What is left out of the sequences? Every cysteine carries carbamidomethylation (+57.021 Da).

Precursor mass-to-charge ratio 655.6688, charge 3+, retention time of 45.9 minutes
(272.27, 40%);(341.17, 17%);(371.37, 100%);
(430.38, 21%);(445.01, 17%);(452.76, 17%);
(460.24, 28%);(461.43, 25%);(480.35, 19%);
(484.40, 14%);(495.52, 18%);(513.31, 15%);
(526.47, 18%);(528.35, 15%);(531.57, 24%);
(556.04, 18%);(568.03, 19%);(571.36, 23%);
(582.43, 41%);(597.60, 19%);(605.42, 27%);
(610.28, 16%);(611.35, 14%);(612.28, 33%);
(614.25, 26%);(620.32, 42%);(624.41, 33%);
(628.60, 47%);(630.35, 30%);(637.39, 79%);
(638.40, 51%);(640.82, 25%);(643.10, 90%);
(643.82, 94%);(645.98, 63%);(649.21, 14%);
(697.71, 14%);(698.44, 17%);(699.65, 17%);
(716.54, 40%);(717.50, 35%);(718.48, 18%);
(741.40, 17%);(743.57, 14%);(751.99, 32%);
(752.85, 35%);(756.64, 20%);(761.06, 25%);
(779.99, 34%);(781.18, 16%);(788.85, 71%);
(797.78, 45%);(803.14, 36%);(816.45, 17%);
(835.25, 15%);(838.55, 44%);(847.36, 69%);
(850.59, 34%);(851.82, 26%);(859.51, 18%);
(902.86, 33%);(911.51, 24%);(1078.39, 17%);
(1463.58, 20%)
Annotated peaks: 272.27 y2 +PR, 371.37 y3 +V, 484.40 y4 +I, 571.36 y5 +S, 628.60 y6 +G, 756.64 y7 +Q, 624.41 y12^2, 761.06 y15^2 +TTA, 513.31 b10^2, 605.42 b12^2 +AL, 741.40 b15^2 +QGS, 797.78 b16^2 +I, 847.36 b17^2 +V, 528.35 b5-18, 838.55 b17-18^2
Rank 1: DSLETTAGSYALQGSIVPR
Estimated confidence: probable, 90%
Competing matches: none found
PTMs: none
Monoisotopic mass: 1963.9851 Da
Precursor mass error: -0.3 ppm
Backbone bonds with an ion: 9 of 18

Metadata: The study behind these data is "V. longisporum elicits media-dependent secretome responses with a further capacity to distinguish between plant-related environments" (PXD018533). Sampled organism(s): Verticillium longisporum. The study compares the secreted proteins (exoproteome) of the vascular plant pathogen Verticillium longisporum grown in different media, including non-plant media, pectin-rich simulated xylem medium and xylem sap extracted from Brassica napus. Pre-grown mycelium was shifted into each medium for four days, and supernatant proteins were analysed by gel-based label-free LC-MS/MS. The sample: strain: Vl43; material: culture supernatant (exoproteome); medium: simulated xylem medium; time: 4 days in test medium after 4 days pre-culture. Enzyme used for proteolysis: trypsin. Fragment spectra were generated by CID and measured on LTQ Orbitrap Velos. Fragment m/z values are accurate only to about 0.5.